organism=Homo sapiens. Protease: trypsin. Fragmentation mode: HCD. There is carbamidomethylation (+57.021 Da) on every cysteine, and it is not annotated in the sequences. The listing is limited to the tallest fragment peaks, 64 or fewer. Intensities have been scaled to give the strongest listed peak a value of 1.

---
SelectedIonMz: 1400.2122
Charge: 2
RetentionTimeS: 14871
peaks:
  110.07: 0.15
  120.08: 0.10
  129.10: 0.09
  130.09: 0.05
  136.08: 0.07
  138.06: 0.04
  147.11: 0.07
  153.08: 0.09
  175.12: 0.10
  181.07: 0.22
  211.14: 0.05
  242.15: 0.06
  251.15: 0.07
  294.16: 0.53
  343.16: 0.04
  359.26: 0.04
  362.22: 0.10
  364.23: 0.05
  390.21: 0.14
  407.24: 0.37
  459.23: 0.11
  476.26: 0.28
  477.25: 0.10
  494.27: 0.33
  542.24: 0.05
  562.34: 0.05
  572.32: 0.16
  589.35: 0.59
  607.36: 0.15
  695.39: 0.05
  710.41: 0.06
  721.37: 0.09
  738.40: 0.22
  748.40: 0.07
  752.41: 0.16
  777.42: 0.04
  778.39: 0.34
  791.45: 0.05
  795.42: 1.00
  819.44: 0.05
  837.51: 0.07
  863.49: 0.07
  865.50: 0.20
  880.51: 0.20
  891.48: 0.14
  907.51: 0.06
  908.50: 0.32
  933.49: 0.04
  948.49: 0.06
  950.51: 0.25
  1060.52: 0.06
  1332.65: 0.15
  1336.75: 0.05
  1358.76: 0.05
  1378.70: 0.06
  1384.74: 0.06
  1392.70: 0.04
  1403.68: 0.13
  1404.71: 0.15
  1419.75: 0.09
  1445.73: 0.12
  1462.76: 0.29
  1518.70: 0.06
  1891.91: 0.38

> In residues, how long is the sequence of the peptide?
26 residues in total.

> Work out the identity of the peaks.
- y1, 147.11
- y3, 359.26
- y7, 748.40
- y8, 819.44
- y9, 948.49
- y13, 1332.65
- y14, 1403.68
- y15, 1518.70
- y18, 1891.91
- b1, 181.07
- b2, 294.16
- b3, 407.24
- b4, 494.27
- b5, 607.36
- b6, 738.40
- b7, 795.42
- b8, 908.50
- y1-H2O, 129.10
- y1-NH3, 130.09
- b4-H2O, 476.26
- b5-H2O, 589.35
- a1, 153.08
- a6, 710.41
- a8, 880.51
- internal IP, 211.14
- imm(H), 110.07
- imm(Y), 136.08

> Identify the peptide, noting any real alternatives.
(+43.01)-HLLSLMGIPYLDAPSEAEASCAALVK [near certain, 99%]

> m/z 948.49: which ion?
m/z 948.49 is due to y9, that is, the last 9 residues (EASCAALVK), charge 1+.